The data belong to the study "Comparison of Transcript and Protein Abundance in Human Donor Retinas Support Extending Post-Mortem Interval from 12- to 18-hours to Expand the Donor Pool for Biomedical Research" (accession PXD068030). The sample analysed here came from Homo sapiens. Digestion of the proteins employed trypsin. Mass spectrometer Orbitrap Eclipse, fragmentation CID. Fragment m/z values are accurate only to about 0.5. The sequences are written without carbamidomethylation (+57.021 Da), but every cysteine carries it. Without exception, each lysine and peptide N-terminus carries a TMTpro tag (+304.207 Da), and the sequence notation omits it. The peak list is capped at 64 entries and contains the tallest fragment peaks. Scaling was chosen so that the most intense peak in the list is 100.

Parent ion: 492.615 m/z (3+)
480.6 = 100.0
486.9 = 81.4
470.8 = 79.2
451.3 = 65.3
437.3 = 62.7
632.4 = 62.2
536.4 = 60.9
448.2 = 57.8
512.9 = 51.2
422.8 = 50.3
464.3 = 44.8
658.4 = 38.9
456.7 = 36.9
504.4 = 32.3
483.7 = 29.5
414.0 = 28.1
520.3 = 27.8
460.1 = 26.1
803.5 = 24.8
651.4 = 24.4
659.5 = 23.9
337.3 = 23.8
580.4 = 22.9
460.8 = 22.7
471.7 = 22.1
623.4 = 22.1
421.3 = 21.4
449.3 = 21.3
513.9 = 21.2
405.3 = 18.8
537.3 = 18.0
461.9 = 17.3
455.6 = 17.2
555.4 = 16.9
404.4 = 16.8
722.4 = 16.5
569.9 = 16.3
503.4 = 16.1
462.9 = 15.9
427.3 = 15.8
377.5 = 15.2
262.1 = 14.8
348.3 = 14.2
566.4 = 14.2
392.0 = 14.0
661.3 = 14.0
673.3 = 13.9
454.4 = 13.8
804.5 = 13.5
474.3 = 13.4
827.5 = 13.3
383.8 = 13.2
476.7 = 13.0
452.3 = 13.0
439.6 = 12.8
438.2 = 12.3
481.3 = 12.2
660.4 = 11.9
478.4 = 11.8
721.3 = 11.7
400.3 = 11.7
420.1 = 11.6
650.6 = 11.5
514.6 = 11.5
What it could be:
  VVEGNHVVYR (0.99)
Calculated monoisotopic mass: 1474.8217 Da
Bond coverage: 8 of 9
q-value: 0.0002
Organism: Homo sapiens
Measured neutral mass: 1474.823 Da
Order taken from the database: G4-N5
Fragment annotation:
480.6 = 100.0 (?)
486.9 = 81.4 (parent-H2O^3+)
470.8 = 79.2 (b6^2+)
451.3 = 65.3 (?)
437.3 = 62.7 (y3)
632.4 = 62.2 (b3)
536.4 = 60.9 (y4)
448.2 = 57.8 (?)
512.9 = 51.2 (?)
422.8 = 50.3 (y7^2+)
464.3 = 44.8 (?)
658.4 = 38.9 (?)
456.7 = 36.9 (?)
504.4 = 32.3 (?)
483.7 = 29.5 (?)
414.0 = 28.1 (?)
520.3 = 27.8 (b7^2+)
460.1 = 26.1 (?)
803.5 = 24.8 (b5)
651.4 = 24.4 (b9^2+)
659.5 = 23.9 (?)
337.3 = 23.8 (y5^2+)
580.4 = 22.9 (?)
460.8 = 22.7 (?)
471.7 = 22.1 (?)
623.4 = 22.1 (?)
421.3 = 21.4 (?)
449.3 = 21.3 (?)
513.9 = 21.2 (?)
405.3 = 18.8 (?)
537.3 = 18.0 (y4 13C)
461.9 = 17.3 (?)
455.6 = 17.2 (?)
555.4 = 16.9 (?)
404.4 = 16.8 (b1)
722.4 = 16.5 (?)
569.9 = 16.3 (b8^2+)
503.4 = 16.1 (b2)
462.9 = 15.9 (?)
427.3 = 15.8 (?)
377.5 = 15.2 (?)
262.1 = 14.8 (?)
348.3 = 14.2 (?)
566.4 = 14.2 (?)
392.0 = 14.0 (?)
661.3 = 14.0 (?)
673.3 = 13.9 (y5)
454.4 = 13.8 (?)
804.5 = 13.5 (b5 13C)
474.3 = 13.4 (?)
827.5 = 13.3 (?)
383.8 = 13.2 (?)
476.7 = 13.0 (?)
452.3 = 13.0 (?)
439.6 = 12.8 (?)
438.2 = 12.3 (y3 13C)
481.3 = 12.2 (?)
660.4 = 11.9 (?)
478.4 = 11.8 (?)
721.3 = 11.7 (?)
400.3 = 11.7 (?)
420.1 = 11.6 (?)
650.6 = 11.5 (?)
514.6 = 11.5 (?)